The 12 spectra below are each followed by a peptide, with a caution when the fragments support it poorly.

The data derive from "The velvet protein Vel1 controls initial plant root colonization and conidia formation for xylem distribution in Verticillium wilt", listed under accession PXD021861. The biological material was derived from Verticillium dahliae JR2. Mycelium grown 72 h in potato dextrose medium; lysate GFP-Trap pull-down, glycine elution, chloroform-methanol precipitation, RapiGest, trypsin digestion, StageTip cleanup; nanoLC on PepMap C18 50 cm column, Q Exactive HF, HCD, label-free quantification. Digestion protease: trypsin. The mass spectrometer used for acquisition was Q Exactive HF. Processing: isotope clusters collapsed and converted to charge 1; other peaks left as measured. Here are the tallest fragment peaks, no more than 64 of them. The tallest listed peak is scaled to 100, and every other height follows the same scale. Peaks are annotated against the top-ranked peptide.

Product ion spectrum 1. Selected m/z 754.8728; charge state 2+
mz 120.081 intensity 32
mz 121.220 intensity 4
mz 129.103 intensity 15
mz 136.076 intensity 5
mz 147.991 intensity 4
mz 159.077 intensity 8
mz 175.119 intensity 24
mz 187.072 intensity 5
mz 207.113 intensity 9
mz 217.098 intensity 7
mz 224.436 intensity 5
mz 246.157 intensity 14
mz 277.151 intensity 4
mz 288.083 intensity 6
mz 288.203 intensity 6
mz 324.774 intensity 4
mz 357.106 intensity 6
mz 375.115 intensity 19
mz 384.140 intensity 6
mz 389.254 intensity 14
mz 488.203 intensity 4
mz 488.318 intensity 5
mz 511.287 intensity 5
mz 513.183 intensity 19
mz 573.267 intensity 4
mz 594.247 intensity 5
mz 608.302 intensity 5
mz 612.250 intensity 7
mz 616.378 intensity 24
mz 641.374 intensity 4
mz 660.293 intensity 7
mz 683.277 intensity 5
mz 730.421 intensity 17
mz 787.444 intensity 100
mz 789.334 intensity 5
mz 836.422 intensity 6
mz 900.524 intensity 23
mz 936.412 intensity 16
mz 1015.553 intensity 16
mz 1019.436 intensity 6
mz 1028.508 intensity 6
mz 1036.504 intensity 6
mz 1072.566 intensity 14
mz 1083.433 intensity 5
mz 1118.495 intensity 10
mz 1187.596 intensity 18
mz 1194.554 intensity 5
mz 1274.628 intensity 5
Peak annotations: 175.12 -> y1 +R, 288.20 -> y2 +L, 389.25 -> y3 +T, 488.32 -> y4 +V, 616.38 -> y6 +GA, 730.42 -> y7 +N, 787.44 -> y8 +G, 900.52 -> y9 +I, 1015.55 -> y10 +D, 1072.57 -> y11 +G, 1187.60 -> y12 +N(deam), 1274.63 -> y13 +S, 217.10 -> b2-H2O, 207.11 -> a2, 288.08 -> int N(deam)GD, 375.12 -> int SN(deam)GD, 120.08 -> immonium F
ID: FSSN(deam)GDIGNGAVTLR
Conf.: strong, 90%
Close rivals: none close

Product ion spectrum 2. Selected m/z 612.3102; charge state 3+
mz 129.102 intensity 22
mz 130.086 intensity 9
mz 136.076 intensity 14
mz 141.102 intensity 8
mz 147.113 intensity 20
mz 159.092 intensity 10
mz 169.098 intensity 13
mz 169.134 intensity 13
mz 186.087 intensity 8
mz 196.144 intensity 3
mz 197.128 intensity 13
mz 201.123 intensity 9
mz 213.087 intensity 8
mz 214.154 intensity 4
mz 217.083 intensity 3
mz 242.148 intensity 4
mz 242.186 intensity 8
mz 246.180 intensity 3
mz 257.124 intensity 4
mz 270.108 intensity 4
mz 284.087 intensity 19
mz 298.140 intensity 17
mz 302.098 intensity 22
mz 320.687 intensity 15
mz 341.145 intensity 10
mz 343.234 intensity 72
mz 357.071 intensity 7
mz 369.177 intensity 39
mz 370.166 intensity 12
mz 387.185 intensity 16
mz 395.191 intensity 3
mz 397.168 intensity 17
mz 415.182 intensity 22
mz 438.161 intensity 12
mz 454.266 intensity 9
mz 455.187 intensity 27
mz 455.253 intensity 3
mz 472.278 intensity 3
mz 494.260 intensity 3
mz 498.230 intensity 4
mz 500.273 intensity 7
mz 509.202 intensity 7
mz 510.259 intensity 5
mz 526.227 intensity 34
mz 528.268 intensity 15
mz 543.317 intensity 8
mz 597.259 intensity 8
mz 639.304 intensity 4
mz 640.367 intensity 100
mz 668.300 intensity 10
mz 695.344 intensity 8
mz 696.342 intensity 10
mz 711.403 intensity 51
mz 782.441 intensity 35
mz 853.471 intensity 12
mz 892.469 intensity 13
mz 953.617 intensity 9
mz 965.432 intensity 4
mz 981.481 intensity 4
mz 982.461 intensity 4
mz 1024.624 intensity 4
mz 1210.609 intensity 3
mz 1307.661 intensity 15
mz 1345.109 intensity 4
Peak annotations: 147.11 -> y1 +K, 246.18 -> y2 +V, 343.23 -> y3 +P, 472.28 -> y4 +E, 543.32 -> y5 +A, 640.37 -> y6 +P, 320.69 -> y6++, 711.40 -> y7 +A, 782.44 -> y8 +A, 853.47 -> y9 +A, 1210.61 -> y13, 1307.66 -> y14 +P, 302.10 -> b3 +EGD, 415.18 -> b4 +I, 528.27 -> b5 +L, 129.10 -> y1-H2O, 130.09 -> y1-NH3, 454.27 -> y4-H2O, 455.25 -> y4-NH3, 284.09 -> b3-H2O, 397.17 -> b4-H2O, 510.26 -> b5-H2O, 387.19 -> a4, 500.27 -> a5, 141.10 -> int AP-CO, 169.10 -> int AP, 169.13 -> int PV-CO, 186.09 -> int AN, 197.13 -> int PV, 213.09 -> int PN(deam), 257.12 -> int ANA, 270.11 -> int PN(deam)G, 298.14 -> int PAE, 341.15 -> int PN(deam)GA, 369.18 -> int APAE, 395.19 -> int PAEP, 455.19 -> int PN(deam)GAN, 494.26 -> int PAEPV, 526.23 -> int PN(deam)GANA
ID: EGDILPN(deam)GANAAAPAEPVK
Conf.: strong, 85%
Close rivals: EGDILPNGAN(deam)AAAPAEPVK [very weak, 10%]
These differ only in where the modification sits.

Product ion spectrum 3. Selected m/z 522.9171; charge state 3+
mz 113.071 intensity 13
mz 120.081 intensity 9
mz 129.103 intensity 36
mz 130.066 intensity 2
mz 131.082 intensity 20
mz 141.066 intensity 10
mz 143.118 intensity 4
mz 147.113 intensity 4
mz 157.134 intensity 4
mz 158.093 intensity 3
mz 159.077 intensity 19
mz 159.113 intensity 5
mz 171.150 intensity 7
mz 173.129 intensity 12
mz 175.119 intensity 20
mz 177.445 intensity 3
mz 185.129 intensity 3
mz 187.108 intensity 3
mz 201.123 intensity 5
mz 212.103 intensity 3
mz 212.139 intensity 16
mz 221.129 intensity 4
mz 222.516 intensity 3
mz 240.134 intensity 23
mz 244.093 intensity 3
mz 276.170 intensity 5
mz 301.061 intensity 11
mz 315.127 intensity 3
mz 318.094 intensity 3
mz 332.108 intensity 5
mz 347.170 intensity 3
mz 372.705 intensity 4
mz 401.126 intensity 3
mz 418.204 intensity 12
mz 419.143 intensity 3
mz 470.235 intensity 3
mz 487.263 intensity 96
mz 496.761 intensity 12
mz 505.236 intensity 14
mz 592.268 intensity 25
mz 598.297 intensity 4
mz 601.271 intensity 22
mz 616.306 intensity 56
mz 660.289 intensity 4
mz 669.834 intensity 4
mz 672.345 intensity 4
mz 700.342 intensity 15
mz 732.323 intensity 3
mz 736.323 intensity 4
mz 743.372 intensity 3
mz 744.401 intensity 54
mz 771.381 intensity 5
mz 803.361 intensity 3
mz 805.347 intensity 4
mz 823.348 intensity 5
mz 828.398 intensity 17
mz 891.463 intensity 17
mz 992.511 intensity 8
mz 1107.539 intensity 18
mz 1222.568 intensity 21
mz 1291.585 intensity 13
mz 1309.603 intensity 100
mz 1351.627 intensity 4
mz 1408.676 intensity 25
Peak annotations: 175.12 -> y1 +R, 487.26 -> y4 +PSQ, 616.31 -> y5 +E, 744.40 -> y6 +K, 372.71 -> y6++, 891.46 -> y7 +F, 992.51 -> y8 +T, 496.76 -> y8++, 1107.54 -> y9 +D, 1222.57 -> y10 +N(deam), 1309.60 -> y11 +S, 1408.68 -> y12 +V, 159.08 -> b2 +GT, 823.35 -> b8, 158.09 -> y1-NH3, 470.24 -> y4-NH3, 598.30 -> y5-H2O, 1291.59 -> y11-H2O, 141.07 -> b2-H2O, 240.13 -> b3-H2O, 131.08 -> a2, 159.11 -> int VS-CO, 173.13 -> int TV-CO, 187.11 -> int VS, 201.12 -> int TV, 276.17 -> int FK, 318.09 -> int SN(deam)D, 332.11 -> int N(deam)DT, 419.14 -> int SN(deam)DT, 120.08 -> immonium F
ID: GTVSN(deam)DTFKEPSQR
Conf.: very strong, 99%
Close rivals: none close

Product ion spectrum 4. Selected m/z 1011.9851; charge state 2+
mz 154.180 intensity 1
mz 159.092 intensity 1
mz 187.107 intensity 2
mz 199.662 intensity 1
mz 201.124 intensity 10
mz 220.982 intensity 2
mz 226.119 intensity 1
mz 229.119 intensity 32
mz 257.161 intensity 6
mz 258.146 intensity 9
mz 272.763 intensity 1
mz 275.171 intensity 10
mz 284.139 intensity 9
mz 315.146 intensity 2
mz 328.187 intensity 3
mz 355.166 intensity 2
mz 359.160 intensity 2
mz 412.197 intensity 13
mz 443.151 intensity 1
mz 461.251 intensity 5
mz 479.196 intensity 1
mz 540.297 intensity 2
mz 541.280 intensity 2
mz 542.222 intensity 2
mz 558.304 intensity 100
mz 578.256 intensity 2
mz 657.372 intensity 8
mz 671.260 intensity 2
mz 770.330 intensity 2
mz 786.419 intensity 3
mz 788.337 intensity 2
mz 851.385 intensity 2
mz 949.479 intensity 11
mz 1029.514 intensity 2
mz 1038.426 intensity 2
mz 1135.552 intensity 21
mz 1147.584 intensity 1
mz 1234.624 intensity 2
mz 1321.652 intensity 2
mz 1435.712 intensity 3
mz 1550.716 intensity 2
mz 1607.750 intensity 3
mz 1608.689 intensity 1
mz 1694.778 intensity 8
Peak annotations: 275.17 -> y2 +QK, 461.25 -> y3 +W, 558.30 -> y4 +P, 657.37 -> y5 +V, 786.42 -> y6 +E, 949.48 -> y7 +Y, 1135.55 -> y8 +W, 1234.62 -> y9 +V, 1321.65 -> y10 +S, 1435.71 -> y12 +GG, 1550.72 -> y13 +D, 1607.75 -> y14 +G, 1694.78 -> y15 +S, 229.12 -> b2 +VE, 328.19 -> b3 +V, 788.34 -> b9, 257.16 -> y2-H2O, 258.15 -> y2-NH3, 540.30 -> y4-H2O, 541.28 -> y4-NH3, 770.33 -> b9-H2O, 201.12 -> a2, 187.11 -> int VS, 284.14 -> int PW, 315.15 -> int WQ, 412.20 -> int PWQ, 479.20 -> int WYE, 159.09 -> immonium W
ID: VEVSGDGGSVWYEVPWQK as its M+1 isotope
Conf.: very strong, 99%
Close rivals: none close

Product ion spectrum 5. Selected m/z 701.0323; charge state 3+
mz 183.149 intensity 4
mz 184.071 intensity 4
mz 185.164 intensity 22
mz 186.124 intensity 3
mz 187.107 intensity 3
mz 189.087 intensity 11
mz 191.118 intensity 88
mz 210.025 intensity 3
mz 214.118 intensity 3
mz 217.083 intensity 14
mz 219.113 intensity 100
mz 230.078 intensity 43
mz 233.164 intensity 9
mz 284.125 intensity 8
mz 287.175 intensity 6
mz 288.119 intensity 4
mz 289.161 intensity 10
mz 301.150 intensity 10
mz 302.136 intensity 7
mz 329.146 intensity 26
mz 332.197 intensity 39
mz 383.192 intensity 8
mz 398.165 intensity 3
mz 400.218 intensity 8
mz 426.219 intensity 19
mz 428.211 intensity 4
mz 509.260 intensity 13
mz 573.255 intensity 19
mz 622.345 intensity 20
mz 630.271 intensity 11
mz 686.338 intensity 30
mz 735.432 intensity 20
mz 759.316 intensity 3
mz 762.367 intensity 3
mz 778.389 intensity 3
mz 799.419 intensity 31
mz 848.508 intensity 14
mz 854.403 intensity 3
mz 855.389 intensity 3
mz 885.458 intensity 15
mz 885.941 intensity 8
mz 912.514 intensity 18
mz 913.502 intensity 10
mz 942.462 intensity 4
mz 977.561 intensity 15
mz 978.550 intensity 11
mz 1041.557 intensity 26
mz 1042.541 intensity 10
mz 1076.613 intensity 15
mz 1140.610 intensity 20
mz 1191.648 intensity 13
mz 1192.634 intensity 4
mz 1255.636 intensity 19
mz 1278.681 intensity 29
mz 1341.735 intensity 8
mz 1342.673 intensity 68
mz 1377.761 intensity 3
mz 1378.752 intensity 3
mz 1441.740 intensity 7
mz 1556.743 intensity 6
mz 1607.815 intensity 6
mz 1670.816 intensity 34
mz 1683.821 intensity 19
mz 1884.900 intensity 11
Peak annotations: 289.16 -> y2 +NR, 426.22 -> y3 +H, 573.26 -> y4 +M(ox), 686.34 -> y5 +L, 799.42 -> y6 +L, 400.22 -> y6++, 912.51 -> y7 +L, 1041.56 -> y8 +E, 1140.61 -> y9 +V, 1255.64 -> y10 +D, 1342.67 -> y11 +S, 1441.74 -> y12 +V, 778.39 -> y13++ +N, 1670.82 -> y14 +N(deam), 885.46 -> y15++ +V, 219.11 -> b2 +AF, 332.20 -> b3 +L, 509.26 -> y4-CH4SO, 848.51 -> y7-CH4SO, 1076.61 -> y9-CH4SO, 1191.65 -> y10-CH4SO, 1278.68 -> y11-CH4SO, 191.12 -> a2, 186.12 -> int NV-CO, 187.11 -> int VS, 214.12 -> int NV, 230.08 -> int N(deam)N, 284.13 -> int VSD-H2O, 301.15 -> int NVS, 302.14 -> int VSD, 329.15 -> int VN(deam)N, 428.21 -> int VN(deam)NV
ID: AFLVN(deam)NVSDVELLLM(ox)HNR
Conf.: moderate, 70%
Close rivals: AFLVNNVSDVELLLM(ox)HNR as its M+1 isotope [very weak, 20%]; AFLVNN(deam)VSDVELLLM(ox)HNR [very weak, 10%]

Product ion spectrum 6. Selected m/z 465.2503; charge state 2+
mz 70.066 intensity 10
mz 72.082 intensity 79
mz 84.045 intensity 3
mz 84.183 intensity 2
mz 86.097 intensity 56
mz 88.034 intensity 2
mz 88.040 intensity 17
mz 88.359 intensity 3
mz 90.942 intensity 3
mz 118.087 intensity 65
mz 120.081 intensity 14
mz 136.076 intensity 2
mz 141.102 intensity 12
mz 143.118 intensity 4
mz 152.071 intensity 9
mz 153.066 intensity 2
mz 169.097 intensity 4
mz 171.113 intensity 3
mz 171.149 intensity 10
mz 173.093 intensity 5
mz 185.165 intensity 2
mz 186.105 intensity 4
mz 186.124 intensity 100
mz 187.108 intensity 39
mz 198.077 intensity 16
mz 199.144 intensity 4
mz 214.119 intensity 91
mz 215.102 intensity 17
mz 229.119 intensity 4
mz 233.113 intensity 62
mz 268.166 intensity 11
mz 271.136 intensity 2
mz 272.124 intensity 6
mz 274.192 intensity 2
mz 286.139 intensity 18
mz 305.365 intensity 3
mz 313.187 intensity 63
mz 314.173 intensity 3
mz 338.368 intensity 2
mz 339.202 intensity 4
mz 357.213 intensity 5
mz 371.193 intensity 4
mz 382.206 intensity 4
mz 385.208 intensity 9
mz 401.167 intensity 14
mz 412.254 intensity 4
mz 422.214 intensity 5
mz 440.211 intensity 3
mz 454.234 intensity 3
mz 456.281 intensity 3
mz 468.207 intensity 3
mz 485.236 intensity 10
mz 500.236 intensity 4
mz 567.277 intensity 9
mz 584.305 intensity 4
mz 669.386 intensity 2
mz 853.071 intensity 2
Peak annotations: 118.09 -> y1 +V, 233.11 -> y2 +D, 214.12 -> b2 +(cam)-GV, 313.19 -> b3 +V, 412.25 -> b4 +V, 584.31 -> b6 +DG, 215.10 -> y2-H2O, 385.21 -> y4-H2O, 500.24 -> y5-H2O, 186.12 -> a2, 143.12 -> int GL-CO, 171.11 -> int GL, 171.15 -> int VV-CO, 199.14 -> int VV, 229.12 -> int LD, 272.12 -> int VDG, 286.14 -> int DGL, 314.17 -> int VVD, 371.19 -> int VVDG, 401.17 -> int DGLD, 72.08 -> immonium V, 86.10 -> immonium L/I, 88.04 -> immonium D
ID: (cam)-GVVVDGLDV
Conf.: moderate, 75%
Close rivals: none close

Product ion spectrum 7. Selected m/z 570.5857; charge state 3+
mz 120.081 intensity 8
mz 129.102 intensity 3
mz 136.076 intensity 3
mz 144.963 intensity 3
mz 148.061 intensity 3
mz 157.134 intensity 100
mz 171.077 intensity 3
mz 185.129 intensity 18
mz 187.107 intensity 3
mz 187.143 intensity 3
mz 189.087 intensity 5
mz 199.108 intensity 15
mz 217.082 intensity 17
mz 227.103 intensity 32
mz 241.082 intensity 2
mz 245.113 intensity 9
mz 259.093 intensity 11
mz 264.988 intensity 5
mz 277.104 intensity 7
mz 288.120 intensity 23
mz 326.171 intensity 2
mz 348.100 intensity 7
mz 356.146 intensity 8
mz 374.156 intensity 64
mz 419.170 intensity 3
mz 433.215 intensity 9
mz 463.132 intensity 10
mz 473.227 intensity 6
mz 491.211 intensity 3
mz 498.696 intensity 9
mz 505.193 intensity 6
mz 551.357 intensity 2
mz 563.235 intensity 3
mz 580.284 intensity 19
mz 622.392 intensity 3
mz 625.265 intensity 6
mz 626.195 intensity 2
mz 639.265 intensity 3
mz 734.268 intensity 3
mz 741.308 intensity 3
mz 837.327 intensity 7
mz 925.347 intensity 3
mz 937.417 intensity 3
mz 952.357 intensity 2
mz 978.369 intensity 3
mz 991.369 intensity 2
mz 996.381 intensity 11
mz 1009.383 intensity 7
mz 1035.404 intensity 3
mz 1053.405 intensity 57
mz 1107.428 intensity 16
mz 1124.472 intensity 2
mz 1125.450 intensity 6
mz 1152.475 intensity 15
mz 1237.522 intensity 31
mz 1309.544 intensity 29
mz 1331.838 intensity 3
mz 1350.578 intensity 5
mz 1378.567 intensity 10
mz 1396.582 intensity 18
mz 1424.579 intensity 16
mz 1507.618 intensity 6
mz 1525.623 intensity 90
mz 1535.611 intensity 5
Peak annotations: 148.06 -> y1 +E, 277.10 -> y2 +E, 374.16 -> y3 +P, 473.23 -> y4 +V, 626.20 -> y5 +D(ca), 925.35 -> y8 +GEL, 996.38 -> y9 +A, 1309.54 -> y12 +AIE, 1424.58 -> y13 +D, 1525.62 -> y14 +T, 185.13 -> b2 +AI, 1237.52 -> b12, 259.09 -> y2-H2O, 356.15 -> y3-H2O, 978.37 -> y9-H2O, 1107.43 -> y10-H2O, 1507.62 -> y14-H2O, 157.13 -> a2, 189.09 -> int TD-CO, 199.11 -> int PE-CO, 217.08 -> int TD, 227.10 -> int PE, 288.12 -> int TDA, 326.17 -> int VPE
ID: AITDAIEAGELDVPEE with a calcium ion in place of two protons (+37.947 Da) (unlocalised)
Conf.: strong, 90%
Close rivals: none close

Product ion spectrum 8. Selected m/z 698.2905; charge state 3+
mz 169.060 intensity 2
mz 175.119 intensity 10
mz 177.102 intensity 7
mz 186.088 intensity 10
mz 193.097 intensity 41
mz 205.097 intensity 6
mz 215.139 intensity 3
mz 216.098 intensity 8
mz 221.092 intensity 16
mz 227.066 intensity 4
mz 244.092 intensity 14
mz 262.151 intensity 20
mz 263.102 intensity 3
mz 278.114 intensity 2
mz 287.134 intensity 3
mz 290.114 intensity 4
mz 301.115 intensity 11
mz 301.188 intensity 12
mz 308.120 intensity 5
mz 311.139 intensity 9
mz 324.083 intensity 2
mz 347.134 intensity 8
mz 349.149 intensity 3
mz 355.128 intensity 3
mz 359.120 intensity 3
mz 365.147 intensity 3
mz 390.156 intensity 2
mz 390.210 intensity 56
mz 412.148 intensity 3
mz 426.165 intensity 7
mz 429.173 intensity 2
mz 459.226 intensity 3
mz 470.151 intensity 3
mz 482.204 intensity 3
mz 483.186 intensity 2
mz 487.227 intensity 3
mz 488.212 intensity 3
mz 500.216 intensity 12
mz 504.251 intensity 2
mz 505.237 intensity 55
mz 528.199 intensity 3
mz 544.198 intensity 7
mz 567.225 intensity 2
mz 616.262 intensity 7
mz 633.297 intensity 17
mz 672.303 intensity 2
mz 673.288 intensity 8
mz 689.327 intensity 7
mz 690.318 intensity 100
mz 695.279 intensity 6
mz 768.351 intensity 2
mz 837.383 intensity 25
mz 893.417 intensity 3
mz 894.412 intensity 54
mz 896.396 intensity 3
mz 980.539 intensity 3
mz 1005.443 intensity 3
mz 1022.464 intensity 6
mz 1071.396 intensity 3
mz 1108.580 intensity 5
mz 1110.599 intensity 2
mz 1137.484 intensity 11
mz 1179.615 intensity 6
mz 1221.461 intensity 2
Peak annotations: 175.12 -> y1 +R, 262.15 -> y2 +S, 390.21 -> y3 +Q, 505.24 -> y4 +N(deam), 633.30 -> y5 +Q, 690.32 -> y6 +G, 837.38 -> y7 +F, 894.41 -> y8 +G, 1022.46 -> y9 +Q, 1137.48 -> y10 +D, 221.09 -> b2 +GY, 308.12 -> b3 +S, 365.15 -> b4 +G, 1071.40 -> b10, 487.23 -> y4-H2O, 488.21 -> y4-NH3, 616.26 -> y5-NH3, 672.30 -> y6-H2O, 673.29 -> y6-NH3, 1005.44 -> y9-NH3, 290.11 -> b3-H2O, 347.13 -> b4-H2O, 567.23 -> b6-H2O, 695.28 -> b7-H2O, 193.10 -> a2, 177.10 -> int GF-CO, 186.09 -> int GQ, 205.10 -> int GF, 216.10 -> int QS, 244.09 -> int QD, 278.11 -> int GYG, 301.12 -> int GQD, 349.15 -> int YGQ, 359.12 -> int DQD, 429.17 -> int GQDQ
ID: GYSGYGQDQDQGFGQN(deam)QSR
Conf.: strong, 95%
Close rivals: none close

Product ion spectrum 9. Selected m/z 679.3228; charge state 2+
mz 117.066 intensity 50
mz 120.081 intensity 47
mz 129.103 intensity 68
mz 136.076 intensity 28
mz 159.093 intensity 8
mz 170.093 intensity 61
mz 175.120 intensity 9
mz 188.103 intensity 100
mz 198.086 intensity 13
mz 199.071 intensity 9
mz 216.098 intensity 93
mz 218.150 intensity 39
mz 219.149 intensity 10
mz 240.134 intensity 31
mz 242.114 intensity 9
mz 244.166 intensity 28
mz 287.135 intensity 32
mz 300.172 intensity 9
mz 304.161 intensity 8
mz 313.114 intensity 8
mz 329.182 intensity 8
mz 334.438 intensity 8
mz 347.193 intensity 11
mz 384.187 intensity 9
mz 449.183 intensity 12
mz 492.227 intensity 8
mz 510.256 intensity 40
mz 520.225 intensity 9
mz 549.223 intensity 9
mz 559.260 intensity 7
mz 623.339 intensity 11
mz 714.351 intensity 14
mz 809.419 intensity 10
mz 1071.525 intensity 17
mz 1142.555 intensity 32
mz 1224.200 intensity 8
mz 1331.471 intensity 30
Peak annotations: 218.15 -> y2 +KA, 347.19 -> y3 +E, 510.26 -> y4 +Y, 623.34 -> y5 +I, 809.42 -> y6 +W, 1142.56 -> y9 +AFD, 216.10 -> b2 +(cam)-SA, 287.14 -> b3 +A, 329.18 -> y3-H2O, 198.09 -> b2-H2O, 117.07 -> a1, 188.10 -> a2, 300.17 -> int WI, 449.18 -> int FDW, 120.08 -> immonium F, 136.08 -> immonium Y, 159.09 -> immonium W
ID: (cam)-SAAFDWIYEKA
Conf.: moderate, 70%
Close rivals: none close

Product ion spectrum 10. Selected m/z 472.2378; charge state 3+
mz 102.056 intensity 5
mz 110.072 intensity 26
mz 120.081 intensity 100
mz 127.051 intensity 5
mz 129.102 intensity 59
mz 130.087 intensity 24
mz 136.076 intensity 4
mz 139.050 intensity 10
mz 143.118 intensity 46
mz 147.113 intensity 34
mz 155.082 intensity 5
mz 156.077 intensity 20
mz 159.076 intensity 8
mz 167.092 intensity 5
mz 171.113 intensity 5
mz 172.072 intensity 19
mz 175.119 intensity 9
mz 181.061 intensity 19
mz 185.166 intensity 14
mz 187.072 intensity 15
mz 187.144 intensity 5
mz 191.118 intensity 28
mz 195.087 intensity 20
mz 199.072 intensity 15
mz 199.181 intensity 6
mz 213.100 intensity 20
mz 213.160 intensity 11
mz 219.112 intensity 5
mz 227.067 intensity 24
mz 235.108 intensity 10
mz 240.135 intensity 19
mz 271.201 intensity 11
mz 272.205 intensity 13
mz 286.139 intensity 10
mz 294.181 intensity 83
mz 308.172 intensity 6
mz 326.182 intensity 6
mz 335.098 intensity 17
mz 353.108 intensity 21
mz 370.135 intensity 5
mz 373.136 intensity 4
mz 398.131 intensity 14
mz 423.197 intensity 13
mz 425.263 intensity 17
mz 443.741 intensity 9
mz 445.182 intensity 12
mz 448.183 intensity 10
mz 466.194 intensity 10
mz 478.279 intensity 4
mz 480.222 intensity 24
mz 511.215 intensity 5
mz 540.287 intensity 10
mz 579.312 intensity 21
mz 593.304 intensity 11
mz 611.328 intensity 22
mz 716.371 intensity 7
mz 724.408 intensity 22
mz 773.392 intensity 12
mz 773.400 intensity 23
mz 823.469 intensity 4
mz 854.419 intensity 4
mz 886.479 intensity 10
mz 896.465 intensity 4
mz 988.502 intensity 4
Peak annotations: 175.12 -> y1 +R, 425.26 -> y3 +HL, 540.29 -> y4 +D, 611.33 -> y5 +A, 724.41 -> y6 +L, 823.47 -> y7 +V, 219.11 -> b2 +AF, 593.30 -> y5-H2O, 191.12 -> a2, 286.14 -> int ADV, 373.14 -> int GEAD, 102.06 -> immonium E, 110.07 -> immonium H, 120.08 -> immonium F
ID: AFGEADVLADHLR as its M+1 isotope
Conf.: moderate, 80%
Close rivals: none close

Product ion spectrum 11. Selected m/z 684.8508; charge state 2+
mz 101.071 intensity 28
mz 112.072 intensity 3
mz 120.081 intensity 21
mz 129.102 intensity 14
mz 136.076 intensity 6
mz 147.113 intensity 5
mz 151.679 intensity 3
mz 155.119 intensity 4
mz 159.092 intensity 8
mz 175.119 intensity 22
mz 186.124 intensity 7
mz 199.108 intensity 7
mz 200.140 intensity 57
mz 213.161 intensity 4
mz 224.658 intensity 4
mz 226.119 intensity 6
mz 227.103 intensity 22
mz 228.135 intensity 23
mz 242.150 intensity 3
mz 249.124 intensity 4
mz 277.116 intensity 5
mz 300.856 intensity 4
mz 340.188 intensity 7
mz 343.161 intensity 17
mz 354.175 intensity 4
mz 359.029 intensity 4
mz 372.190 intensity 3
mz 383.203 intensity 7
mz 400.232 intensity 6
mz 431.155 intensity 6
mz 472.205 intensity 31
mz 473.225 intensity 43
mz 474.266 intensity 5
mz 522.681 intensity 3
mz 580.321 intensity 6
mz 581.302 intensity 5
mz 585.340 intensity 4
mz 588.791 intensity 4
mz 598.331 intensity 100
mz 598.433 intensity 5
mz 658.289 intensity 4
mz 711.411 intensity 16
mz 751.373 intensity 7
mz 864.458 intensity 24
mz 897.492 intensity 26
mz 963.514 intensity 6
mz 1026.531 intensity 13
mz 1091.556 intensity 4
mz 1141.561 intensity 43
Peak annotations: 175.12 -> y1 +R, 400.23 -> y3 +PQ, 598.33 -> y5 +PT, 711.41 -> y6 +I, 897.49 -> y7 +W, 1026.53 -> y8 +E, 1141.56 -> y9 +D, 228.14 -> b2 +(cam)-AV, 343.16 -> b3 +D, 472.21 -> b4 +E, 658.29 -> b5 +W, 383.20 -> y3-NH3, 580.32 -> y5-H2O, 581.30 -> y5-NH3, 101.07 -> a1, 200.14 -> a2, 199.11 -> int PT, 226.12 -> int PQ, 431.16 -> int DEW, 159.09 -> immonium W
ID: (cam)-AVDEWIPTPQR
Conf.: moderate, 70%
Close rivals: none close

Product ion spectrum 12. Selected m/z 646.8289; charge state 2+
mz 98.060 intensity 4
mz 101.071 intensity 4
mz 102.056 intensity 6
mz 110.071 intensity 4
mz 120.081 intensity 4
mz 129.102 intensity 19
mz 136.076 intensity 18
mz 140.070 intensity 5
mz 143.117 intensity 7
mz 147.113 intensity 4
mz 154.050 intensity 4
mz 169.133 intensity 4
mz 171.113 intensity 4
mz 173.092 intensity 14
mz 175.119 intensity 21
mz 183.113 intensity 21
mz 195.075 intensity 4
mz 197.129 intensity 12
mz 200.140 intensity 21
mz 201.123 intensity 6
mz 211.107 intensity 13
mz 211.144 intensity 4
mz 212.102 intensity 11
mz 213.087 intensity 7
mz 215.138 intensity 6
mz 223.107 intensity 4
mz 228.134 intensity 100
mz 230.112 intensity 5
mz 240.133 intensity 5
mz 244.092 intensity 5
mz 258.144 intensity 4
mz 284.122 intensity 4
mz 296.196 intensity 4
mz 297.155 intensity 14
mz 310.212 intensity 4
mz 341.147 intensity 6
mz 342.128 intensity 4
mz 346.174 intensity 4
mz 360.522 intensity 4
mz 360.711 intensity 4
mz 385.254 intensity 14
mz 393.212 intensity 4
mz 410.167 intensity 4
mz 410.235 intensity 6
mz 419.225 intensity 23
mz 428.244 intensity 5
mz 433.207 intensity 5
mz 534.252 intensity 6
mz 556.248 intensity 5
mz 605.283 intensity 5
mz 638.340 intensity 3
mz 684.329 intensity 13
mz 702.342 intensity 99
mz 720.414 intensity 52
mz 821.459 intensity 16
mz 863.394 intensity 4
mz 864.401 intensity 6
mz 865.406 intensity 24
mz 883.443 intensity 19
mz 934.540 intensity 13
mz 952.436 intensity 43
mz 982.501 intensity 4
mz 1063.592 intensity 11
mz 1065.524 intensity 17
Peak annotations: 147.11 -> y1 +K, 419.23 -> y4 +GSQ, 534.25 -> y5 +N(deam), 605.28 -> y6 +A, 702.34 -> y7 +P, 865.41 -> y8 +Y, 433.21 -> y8++, 952.44 -> y9 +S, 1065.52 -> y10 +I, 228.13 -> b2 +LN, 129.10 -> y1-H2O, 258.14 -> y2-NH3, 684.33 -> y7-H2O, 211.11 -> b2-NH3, 410.24 -> b4-H2O, 200.14 -> a2, 183.11 -> int IS-H2O, 201.12 -> int IS, 244.09 -> int AN(deam)G, 341.15 -> int PAN(deam)G, 101.07 -> immonium Q, 136.08 -> immonium Y
ID: LNISYPAN(deam)GSQK
Conf.: very strong, 99%
Close rivals: none close